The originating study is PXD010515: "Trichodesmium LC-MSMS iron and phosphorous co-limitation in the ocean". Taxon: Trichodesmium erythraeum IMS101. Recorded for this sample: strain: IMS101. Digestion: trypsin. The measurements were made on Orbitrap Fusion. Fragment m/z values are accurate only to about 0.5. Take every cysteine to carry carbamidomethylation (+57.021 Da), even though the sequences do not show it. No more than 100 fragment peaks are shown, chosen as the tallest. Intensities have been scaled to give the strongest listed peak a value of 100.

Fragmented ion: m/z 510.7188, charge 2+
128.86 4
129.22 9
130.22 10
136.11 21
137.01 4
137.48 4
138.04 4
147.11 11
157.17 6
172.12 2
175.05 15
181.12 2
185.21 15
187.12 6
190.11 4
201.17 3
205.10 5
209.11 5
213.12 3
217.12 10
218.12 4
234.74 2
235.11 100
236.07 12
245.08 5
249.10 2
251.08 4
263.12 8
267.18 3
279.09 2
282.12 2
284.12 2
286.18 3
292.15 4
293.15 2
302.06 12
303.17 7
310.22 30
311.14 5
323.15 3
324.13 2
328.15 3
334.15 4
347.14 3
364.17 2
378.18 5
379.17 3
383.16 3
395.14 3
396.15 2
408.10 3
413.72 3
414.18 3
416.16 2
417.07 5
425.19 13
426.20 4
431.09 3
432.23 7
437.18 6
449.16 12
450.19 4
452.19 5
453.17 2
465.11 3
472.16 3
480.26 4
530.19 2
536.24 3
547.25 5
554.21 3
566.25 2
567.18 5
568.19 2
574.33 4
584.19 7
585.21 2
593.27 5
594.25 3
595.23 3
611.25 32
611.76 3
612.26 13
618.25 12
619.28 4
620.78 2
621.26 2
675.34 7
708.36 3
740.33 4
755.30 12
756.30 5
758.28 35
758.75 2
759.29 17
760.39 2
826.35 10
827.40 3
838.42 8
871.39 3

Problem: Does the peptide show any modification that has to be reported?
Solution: Modifications to report: none.

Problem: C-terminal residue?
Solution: Lysine (K)

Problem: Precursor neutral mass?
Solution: 1019.423 Da = 2 × (m/z − 1.00728).

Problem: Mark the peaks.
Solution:
immonium Y 136.11
y1 147.11
a2 235.11
b2-H2O 245.08
b2 263.12
y2-H2O 292.15
y2 310.22
y3 425.19
y3 M+1 426.20
b4-H2O 449.16
b4-H2O M+1 450.19
y4-H2O 536.24
y4 554.21
y5-H2O 593.27
y5 611.25
y6-H2O 740.33
y6 758.28

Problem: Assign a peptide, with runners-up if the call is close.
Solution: DFFGEDYK [99%]

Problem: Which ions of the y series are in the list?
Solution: y1, y2, y3, y4, y5 and y6.